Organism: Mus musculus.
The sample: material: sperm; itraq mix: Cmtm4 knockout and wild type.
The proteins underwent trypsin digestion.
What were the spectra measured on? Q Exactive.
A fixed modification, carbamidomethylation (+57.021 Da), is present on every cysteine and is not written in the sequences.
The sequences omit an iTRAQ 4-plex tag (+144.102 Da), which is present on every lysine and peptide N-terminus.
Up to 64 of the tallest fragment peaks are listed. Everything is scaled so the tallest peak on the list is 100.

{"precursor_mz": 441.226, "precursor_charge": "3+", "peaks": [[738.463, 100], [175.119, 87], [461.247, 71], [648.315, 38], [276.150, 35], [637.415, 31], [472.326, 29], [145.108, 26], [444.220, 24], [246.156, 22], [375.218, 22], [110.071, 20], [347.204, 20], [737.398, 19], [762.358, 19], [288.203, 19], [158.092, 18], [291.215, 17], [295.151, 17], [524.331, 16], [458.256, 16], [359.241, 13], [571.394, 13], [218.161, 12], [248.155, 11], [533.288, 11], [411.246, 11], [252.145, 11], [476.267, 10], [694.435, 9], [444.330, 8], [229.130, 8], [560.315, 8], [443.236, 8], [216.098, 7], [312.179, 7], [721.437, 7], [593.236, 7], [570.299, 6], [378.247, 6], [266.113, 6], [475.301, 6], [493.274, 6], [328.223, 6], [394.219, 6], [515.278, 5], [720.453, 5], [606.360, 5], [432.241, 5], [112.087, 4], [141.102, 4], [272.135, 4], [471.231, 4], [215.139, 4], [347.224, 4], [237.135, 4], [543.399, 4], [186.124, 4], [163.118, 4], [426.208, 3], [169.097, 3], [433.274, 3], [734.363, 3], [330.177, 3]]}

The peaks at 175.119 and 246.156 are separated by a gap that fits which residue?
Subtraction gives 71.037, which matches the residue mass of alanine (A) (71.037).

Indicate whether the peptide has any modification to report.
The answer is no.

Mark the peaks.
y1 +R	175.119
y2 +A	246.156
y3 +T	347.204
y4 +N	461.247
y5 +V	560.315
b1 +M	276.150
b2 +V	375.218
b3 +T	476.267
b4 +G	533.288
b5 +D	648.315
b6 +N	762.358
y1-NH3	158.092
y2-NH3	229.130
y3-NH3	330.177
y4-H2O	443.236
y4-NH3	444.220
b3-H2O	458.256
b4-H2O	515.278
a1	248.155
a2	347.224
a6	734.363
int(NT)	216.098
immonium R-NH3	112.087
cleaved tag	145.108

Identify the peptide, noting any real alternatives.
MVTGDNVNTAR
Est. probability: 99%

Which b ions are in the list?
b1, b2, b3, b4, b5 and b6.

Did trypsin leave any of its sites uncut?
No site was missed.

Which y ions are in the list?
y1, y2, y3, y4 and y5.

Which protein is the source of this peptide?
Plasma membrane calcium-transporting ATPase 4 (Atp2b4, Q6Q477), residues 695 to 705.